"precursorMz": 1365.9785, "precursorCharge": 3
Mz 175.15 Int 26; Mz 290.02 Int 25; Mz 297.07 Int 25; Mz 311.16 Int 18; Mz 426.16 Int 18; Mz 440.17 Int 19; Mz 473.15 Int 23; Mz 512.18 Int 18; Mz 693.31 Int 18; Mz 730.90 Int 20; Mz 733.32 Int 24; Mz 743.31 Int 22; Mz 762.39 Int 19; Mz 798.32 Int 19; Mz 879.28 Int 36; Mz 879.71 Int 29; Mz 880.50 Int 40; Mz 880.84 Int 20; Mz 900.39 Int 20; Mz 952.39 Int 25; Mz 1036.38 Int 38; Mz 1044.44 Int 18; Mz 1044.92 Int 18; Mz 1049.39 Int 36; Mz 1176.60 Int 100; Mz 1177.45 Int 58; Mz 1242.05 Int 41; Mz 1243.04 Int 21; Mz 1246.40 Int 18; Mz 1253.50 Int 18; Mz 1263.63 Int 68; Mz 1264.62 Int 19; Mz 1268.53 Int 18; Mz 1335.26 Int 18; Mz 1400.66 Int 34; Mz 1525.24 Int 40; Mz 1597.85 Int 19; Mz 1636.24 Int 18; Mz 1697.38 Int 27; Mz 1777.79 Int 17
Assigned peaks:
mz,ion
1176.60,y10
1263.63,y11
1177.45,y10 isotope
1242.05,y23++ or b23++
879.28,y7
1400.66,y12
175.15,y1
1264.62,y11 isotope
1597.85,y14-NH3
440.17,y7++
1044.44,y19++
1636.24,y30-H2O++
1777.79,y15
Match: SN(deam)NETLM(ox)QLTDADYPAQVGPGVYDVHSPSIPTTEYLR, 0.45; alternatively SNN(deam)ETLM(ox)QLTDADYPAQVGPGVYDVHSPSIPTTEYLR, 0.25; alternatively SNNETLM(ox)Q(deam)LTDADYPAQVGPGVYDVHSPSIPTTEYLR, 0.05; alternatively SNNETLM(ox)QLTDADYPAQVGPGVYDVHSPSIPTTEYLR at M+1, 0.05; alternatively none of these, 0.20
Precursor neutral mass: 4094.914 Da

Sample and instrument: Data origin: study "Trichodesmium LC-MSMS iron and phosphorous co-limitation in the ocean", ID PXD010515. Species sampled: Trichodesmium erythraeum IMS101. Enzyme used for proteolysis: trypsin. Measurements were performed with Orbitrap Fusion as the instrument. Fragment m/z values are accurate only to about 0.5.